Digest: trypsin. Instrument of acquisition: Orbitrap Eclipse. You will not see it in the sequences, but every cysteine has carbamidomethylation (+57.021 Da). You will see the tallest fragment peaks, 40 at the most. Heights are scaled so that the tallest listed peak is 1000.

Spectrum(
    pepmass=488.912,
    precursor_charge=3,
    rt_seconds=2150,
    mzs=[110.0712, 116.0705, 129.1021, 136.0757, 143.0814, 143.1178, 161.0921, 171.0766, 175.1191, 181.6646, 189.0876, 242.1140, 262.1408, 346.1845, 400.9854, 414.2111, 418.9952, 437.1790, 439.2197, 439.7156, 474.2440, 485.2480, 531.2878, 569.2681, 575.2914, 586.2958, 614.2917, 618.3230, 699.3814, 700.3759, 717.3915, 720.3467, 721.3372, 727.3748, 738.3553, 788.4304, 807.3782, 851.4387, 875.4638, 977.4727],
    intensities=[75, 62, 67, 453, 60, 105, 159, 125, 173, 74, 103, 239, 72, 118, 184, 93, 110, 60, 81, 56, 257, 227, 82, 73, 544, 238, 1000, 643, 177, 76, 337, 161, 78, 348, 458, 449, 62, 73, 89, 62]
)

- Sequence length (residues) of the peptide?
  Number of residues: 13.

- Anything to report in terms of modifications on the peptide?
  No modifications to list.

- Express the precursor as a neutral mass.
  1463.714 Da, calculated as (m/z − 1.00728) × 3.

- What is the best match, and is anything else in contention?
  RGEAAEIYTQNGR 0.99

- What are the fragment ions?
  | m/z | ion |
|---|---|
| 136.0757 | immonium Y |
| 143.0814 | internal-AA |
| 175.1191 | y(1) |
| 346.1845 | y(3) |
| 414.2111 | b(4) |
| 474.2440 | y(4) |
| 485.2480 | b(5) |
| 575.2914 | y(5) |
| 586.2958 | a(6) |
| 614.2917 | b(6) |
| 699.3814 | a(7) |
| 720.3467 | y(6)-H2O |
| 727.3748 | b(7) |
| 738.3553 | y(6) |
| 851.4387 | y(7) |
Likely co-fragmented peptide: TSAVSENLR/2 at m/z 488.76, with b(2) 189.0876, y(4) 531.2878, y(5) 618.3230, y(6) 717.3915, y(7) 788.4304, y(8) 875.4638